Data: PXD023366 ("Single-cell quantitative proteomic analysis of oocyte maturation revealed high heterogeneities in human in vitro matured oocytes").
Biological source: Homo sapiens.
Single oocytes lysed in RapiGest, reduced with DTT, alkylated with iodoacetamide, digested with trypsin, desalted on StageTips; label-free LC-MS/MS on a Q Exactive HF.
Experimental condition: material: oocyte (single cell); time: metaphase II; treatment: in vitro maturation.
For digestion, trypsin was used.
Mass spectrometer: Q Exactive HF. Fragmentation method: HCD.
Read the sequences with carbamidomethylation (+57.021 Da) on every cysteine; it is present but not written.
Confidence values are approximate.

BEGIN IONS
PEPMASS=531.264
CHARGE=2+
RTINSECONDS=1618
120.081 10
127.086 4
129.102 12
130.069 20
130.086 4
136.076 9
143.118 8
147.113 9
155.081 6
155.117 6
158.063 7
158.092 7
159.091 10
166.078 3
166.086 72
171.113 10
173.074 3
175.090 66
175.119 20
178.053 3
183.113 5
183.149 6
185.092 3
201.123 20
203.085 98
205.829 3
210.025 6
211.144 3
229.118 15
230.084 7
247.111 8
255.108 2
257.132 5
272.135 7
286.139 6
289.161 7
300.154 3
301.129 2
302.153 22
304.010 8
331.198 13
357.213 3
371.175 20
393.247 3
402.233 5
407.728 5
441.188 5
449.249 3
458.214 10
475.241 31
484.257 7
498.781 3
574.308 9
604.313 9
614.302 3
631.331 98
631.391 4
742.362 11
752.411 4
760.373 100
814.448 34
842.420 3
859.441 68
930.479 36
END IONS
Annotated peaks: 143.12 = internal-AV-28, 158.09 = y1-17, 159.09 = immonium W, 171.11 = internal-AV, 175.09 = a2, 175.12 = y1, 201.12 = internal-VE-28, 203.09 = b2, 229.12 = internal-VE, 272.14 = y2-17, 286.14 = internal-VEG, 289.16 = y2, 300.15 = internal-AVE, 301.13 = internal-WN, 302.15 = b3, 458.21 = y3-17, 475.24 = y3, 574.31 = y4, 614.30 = y5-17, 631.33 = y5, 742.36 = y6-18, 760.37 = y6, 842.42 = y7-17, 859.44 = y7, 930.48 = y8
Plausible peptides:
1. MAVEGVWNR (prob. 99%)
PTMs: none
Molecular formula: C46H72N14O13S
Bonds covered: 8 of 8
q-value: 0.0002